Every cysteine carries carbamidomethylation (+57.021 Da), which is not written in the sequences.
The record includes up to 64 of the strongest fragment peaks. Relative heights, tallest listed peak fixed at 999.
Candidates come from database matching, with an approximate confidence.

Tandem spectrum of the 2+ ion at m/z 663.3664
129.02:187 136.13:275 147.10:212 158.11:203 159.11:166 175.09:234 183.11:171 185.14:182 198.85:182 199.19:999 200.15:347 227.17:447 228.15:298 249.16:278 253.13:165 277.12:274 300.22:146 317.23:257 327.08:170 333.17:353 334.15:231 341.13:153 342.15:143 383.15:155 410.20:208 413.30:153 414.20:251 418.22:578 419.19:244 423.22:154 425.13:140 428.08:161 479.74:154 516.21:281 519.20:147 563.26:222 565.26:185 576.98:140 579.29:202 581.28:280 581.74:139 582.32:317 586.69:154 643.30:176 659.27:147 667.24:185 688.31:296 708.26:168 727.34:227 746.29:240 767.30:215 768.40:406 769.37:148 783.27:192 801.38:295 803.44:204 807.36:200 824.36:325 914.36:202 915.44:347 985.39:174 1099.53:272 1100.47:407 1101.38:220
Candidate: LINAFWYTGLK
Reliability: 99%
Close rivals: -
Formula: C66H96N14O15
Share of listed intensity explained: 32%
Bonds covered: 8 of 10
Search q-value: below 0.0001
Residues the ladder does not order: G9-L10
Explained peaks: 199.19 is a(2), 418.22 is y(4), 227.17 is b(2), 581.28 is y(5), 136.13 is imm Y, 1099.53 is y(9), 317.23 is y(3), 727.34 is b(6)-H2O, 563.26 is y(5)-H2O, 767.30 is y(6), 147.10 is y(1), 914.36 is y(7), 129.02 is y(1)-H2O, 985.39 is y(8), 159.11 is imm W, 341.13 is b(3)

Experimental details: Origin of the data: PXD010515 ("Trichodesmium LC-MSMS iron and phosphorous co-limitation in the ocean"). The biological source of the sample is Trichodesmium erythraeum IMS101. The sample: strain: IMS101. Digestion was done with trypsin. The measurements were made on Orbitrap Fusion. Fragments were measured at unit resolution, so match them within 0.5 m/z.